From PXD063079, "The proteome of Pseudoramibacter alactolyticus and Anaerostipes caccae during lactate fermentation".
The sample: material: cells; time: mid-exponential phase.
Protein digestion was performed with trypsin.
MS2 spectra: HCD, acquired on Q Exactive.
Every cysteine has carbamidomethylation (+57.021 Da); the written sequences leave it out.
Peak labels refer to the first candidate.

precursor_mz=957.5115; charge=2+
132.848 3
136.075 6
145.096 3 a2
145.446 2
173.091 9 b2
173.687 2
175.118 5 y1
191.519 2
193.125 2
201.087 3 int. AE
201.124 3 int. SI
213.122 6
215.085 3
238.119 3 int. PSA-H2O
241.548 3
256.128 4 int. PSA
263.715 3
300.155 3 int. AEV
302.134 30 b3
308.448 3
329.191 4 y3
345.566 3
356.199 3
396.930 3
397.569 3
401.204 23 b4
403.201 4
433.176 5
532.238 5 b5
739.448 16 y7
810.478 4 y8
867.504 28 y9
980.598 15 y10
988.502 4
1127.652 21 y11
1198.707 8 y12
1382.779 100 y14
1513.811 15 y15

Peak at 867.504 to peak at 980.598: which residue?
The residue matching the gap of 113.094 is leucine or isoleucine (L/I), residue mass 113.084.

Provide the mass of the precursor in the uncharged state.
1913.008 Da, where the mass equals 2 times (m/z − 1.00728).

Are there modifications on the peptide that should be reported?
Nope.

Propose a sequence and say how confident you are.
- TAEVMPSAFLGAPSIIGPR [secure, 99%]

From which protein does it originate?
Bacterial transferase hexapeptide repeat protein (HMP0721_0687, E6MFA4, Pseudoramibacter alactolyticus), residues 60 to 78.

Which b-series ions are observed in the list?
b2, b3, b4 and b5.